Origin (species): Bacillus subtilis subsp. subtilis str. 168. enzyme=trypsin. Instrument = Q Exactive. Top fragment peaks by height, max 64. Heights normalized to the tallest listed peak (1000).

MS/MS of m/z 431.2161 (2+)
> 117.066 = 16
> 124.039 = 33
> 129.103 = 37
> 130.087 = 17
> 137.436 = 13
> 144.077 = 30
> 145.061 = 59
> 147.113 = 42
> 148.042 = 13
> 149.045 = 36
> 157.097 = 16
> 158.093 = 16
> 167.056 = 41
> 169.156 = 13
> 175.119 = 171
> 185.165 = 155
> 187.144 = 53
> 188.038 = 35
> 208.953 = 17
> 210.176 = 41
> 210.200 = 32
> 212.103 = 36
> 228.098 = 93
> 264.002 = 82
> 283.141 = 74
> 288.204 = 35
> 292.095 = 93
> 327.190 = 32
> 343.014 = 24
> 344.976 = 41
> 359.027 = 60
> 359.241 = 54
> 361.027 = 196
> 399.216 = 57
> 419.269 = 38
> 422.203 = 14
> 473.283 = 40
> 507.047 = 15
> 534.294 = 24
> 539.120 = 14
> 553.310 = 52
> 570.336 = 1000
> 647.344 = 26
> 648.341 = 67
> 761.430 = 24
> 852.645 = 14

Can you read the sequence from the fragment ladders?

Precursor m/z 431.2161 at 2+ works out to 860.418 Da neutral mass.

y ions: C-terminus first, starting mass water plus a proton (19.018):
y1 175.119: +156.101 = R
y2 288.204: +113.085 = L/I
y3 359.241: +71.037 = A
y4 473.283: +114.042 = N
y5 570.336: +97.053 = P
From the final y ion to the whole peptide (MH+): 291.09 = a gap, left open

The b ladder begins at 1.007 (a proton) and is read from the N-terminus:
b2 145.061: +144.054 = tentatively G + S, order unknown
b3 292.095: +147.034 = M(+15.99)

That gives [144.054 Da]M[+15.9949]PNALR; these steps do not settle the rest. Read L as L or I.

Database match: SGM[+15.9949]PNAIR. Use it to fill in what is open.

144.054 Da is SG, whose residues add up to 144.053.
The peptide's calculated mass is 860.417 Da.

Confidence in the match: 0.99
Fragment matches: a2 (117.07), b2 (145.06), y1-NH3 (158.09), y1 (175.12), int PN (212.10), b3-CH4SO (228.10), int PNA (283.14), y2 (288.20), b3 (292.10), y3 (359.24), precursor-CH4SO²⁺ (399.22), y4 (473.28), y5-NH3 (553.31), y5 (570.34)